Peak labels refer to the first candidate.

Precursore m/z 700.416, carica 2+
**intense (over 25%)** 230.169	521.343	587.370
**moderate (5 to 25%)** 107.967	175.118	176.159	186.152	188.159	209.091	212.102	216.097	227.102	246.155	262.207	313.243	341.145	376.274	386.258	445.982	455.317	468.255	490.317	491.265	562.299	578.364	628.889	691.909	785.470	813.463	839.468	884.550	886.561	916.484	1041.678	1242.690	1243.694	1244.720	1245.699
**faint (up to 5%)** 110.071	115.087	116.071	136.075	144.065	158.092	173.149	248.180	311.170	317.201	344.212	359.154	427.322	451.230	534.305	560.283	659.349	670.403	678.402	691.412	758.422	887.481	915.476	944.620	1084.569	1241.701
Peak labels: 376.274 [y1 +K[+229.1629]], 490.317 [y2 +N], 587.370 [y3 +P], 944.620 [y4 +K[+229.1629]], 1041.678 [y5 +P], 521.343 [y5++], 578.364 [y6++ +N], 628.889 [y7++ +T], 144.065 [b1 +[+42.0106]-T], 359.154 [b3 +TN], 813.463 [b5 +PK[+229.1629]], 227.102 [b2-H2O], 341.145 [b3-H2O], 116.071 [a1], 785.470 [a5], 691.412 [parent-H2O++], 691.909 [parent-NH3++], 212.102 [int(NP)], 216.097 [int(TN)], 427.322 [int(PK[+229.1629]-CO)], 455.317 [int(PK[+229.1629])], 670.403 [int(TNPK[+229.1629])], 230.169 [whole tag]
Top hit: [+42.0106]-TTNPK[+229.1629]PNK[+229.1629]
Match confidence: 0.99
Other contenders: n/a
PTMs: acetylation on the N-terminus, a TMT 6/10/11-plex tag on K5 and a TMT 6/10/11-plex tag on K8
Calculated monoisotopic mass: 1398.8237 Da
Share of listed intensity explained: 62%
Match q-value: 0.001
Protein match: Transcription factor MafK (Mafk, Q61827)
Taxon: Mus musculus
Observed mass: 1398.817 Da

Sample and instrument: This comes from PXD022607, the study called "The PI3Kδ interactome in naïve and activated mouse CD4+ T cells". The sample was taken from Mus musculus. Sample conditions: material: CD4+ T cell blasts; extract: streptavidin affinity purification; mixed: p110δ-AviTag vs control pull-down, unstimulated vs TCR-stimulated. Proteins were digested with trypsin. Instrument: Q Exactive Plus, HCD.